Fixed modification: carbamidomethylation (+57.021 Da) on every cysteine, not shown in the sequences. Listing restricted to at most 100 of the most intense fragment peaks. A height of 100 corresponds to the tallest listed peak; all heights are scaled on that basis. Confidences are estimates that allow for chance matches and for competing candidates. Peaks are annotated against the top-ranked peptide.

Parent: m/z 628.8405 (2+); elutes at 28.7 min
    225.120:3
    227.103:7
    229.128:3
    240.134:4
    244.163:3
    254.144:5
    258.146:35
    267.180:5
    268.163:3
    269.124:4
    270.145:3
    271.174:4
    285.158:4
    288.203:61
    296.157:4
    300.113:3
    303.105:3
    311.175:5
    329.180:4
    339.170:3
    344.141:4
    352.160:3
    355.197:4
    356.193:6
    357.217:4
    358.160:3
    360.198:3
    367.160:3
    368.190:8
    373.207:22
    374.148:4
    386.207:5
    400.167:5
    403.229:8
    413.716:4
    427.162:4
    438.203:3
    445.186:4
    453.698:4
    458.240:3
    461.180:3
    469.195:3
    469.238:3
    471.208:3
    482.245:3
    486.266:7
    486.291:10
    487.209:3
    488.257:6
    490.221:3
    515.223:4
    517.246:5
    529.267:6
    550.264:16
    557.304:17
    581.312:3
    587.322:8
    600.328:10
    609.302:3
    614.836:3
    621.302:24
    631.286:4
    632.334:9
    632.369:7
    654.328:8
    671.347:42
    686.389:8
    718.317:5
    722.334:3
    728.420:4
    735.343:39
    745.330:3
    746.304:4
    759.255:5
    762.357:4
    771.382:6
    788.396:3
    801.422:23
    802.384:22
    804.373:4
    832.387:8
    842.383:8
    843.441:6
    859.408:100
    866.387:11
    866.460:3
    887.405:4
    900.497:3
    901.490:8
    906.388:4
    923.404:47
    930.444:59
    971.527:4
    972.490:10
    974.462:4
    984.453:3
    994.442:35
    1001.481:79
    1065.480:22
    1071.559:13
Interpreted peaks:
y3 +PEK 373.207
y4 +L 486.291
y6 +IE 728.420
y7 +D 843.441
y8 +E 972.490
y9 +V 1071.559
y10++ +K 600.328
b5 529.267
b7 +IE 771.382
y2-H2O 258.146
y3-H2O 355.197
y6-NH3++ 356.193
y7-NH3++ 413.716
b3-H2O 267.180
b3-NH3 268.163
b8-H2O 866.460
ID: GKVEDIELPEK (prob. 0.90)
Mods: none
Formula: C55H93N13O20
Mass error: +0.4 ppm
Share of listed intensity explained: 14%
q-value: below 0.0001

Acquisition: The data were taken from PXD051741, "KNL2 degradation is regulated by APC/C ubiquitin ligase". The specimen is from Arabidopsis thaliana. Experimental condition: extract: IgG bead affinity purification, in-gel tryptic digest. Proteins were digested with trypsin. Instrument | maXis.